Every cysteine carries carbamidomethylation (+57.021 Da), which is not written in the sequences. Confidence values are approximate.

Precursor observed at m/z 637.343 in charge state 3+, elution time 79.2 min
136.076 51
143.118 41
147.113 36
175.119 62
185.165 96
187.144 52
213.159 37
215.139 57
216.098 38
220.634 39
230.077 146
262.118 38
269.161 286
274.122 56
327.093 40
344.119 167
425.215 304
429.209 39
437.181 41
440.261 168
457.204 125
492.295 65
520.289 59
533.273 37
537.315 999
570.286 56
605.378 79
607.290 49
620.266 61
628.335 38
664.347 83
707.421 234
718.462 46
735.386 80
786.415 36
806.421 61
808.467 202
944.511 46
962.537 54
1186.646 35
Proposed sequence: DNNLLGTFNLTGIPPAPR (prob. 99%)
Modifications: none
Calculated mass: 1909.0058 Da
Share of listed intensity explained: 65%
Cleavages seen: 9 of 17
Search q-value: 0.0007
Protein: Heat shock protein 70 (PSYICH_LOCUS4921, A0A9P0GBN2)
Residues the ladder does not order: D1-N2, G6-L10, G12-I13, P15-P17
Fragment matches:
136.076 51 none
143.118 41 none
147.113 36 none
175.119 62 y1
185.165 96 none
187.144 52 internal LT-CO
213.159 37 none
215.139 57 internal LT
216.098 38 none
220.634 39 y4^2+
230.077 146 b2
262.118 38 internal FN
269.161 286 y5^2+
274.122 56 none
327.093 40 b3-NH3
344.119 167 b3
425.215 304 none
429.209 39 a4
437.181 41 none
440.261 168 y4
457.204 125 b4
492.295 65 none
520.289 59 y5-NH3
533.273 37 none
537.315 999 y5
570.286 56 b5
605.378 79 none
607.290 49 none
620.266 61 none
628.335 38 none
664.347 83 none
707.421 234 y7
718.462 46 none
735.386 80 none
786.415 36 none
806.421 61 none
808.467 202 y8
944.511 46 none
962.537 54 none
1186.646 35 none

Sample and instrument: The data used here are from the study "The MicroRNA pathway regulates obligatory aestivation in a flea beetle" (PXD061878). Species of origin: Psylliodes chrysocephalus. Conditions of this sample: material: whole body, adult females (pool of 4). The protein sample was treated with trypsin for digestion. Note that the data were acquired on Q Exactive with HCD fragmentation.